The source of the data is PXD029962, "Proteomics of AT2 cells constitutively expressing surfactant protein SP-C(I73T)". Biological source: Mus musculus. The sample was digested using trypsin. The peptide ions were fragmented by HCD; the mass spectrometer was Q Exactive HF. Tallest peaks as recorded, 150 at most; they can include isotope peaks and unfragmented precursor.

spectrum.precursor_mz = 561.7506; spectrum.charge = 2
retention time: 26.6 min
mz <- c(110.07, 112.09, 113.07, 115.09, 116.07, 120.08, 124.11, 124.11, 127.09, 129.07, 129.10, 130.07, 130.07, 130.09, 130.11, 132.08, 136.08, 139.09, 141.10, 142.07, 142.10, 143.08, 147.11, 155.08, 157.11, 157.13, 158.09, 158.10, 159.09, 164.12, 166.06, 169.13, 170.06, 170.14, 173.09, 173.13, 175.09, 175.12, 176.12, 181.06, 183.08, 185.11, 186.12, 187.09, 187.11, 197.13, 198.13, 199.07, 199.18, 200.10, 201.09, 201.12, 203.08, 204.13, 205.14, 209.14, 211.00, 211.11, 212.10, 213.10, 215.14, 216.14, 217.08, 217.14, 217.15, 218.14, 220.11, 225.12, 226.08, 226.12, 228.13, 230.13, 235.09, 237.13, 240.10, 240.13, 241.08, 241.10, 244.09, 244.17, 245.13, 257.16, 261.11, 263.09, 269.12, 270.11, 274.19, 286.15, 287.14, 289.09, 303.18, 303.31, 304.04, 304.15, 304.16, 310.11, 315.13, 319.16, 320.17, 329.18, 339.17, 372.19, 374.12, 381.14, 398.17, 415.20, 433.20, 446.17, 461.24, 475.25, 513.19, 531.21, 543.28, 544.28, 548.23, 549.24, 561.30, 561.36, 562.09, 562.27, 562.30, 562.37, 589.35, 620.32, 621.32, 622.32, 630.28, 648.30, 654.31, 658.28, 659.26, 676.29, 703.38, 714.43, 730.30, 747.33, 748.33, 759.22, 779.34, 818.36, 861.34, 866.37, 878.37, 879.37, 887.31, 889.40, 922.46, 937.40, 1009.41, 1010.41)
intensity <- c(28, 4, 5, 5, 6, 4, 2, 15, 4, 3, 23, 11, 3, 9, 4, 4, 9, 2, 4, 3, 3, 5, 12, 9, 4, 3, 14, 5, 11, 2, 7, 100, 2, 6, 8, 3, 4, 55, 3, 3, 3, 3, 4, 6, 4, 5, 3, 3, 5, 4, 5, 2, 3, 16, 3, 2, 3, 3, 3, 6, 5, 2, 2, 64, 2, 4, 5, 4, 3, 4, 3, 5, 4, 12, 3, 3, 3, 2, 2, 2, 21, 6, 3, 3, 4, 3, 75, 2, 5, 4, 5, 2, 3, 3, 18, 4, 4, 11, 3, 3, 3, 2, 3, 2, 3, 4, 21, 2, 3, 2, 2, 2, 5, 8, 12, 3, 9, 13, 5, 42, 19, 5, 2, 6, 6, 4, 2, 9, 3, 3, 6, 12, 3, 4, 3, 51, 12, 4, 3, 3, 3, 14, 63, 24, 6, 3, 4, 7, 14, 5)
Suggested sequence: LMMAQDEER
Reliability: very high, 99%
Modified residues: none | Calculated mass: 1121.4845 Da | Cleavages seen: 8 of 8 | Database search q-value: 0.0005 | Taxon: Mus musculus | Observed mass: 1121.487 Da | Order taken from the database: none
Peak identities:
175.12	y1
304.16	y2
433.20	y3
548.23	y4
676.29	y5
747.33	y6
878.37	y7
1009.41	y8
245.13	b2
157.11	y1-H2O
158.09	y1-NH3
286.15	y2-H2O
287.14	y2-NH3
415.20	y3-H2O
531.21	y4-NH3
658.28	y5-H2O
659.26	y5-NH3
730.30	y6-NH3
861.34	y7-NH3
217.14	a2
315.13	AQD internal
374.12	DEE internal
446.17	MAQD internal
112.09	immonium R-NH3
176.12	y1 isotope
218.14	a2 isotope
549.24	y4 isotope
748.33	y6 isotope
879.37	y7 isotope
1010.41	y8 isotope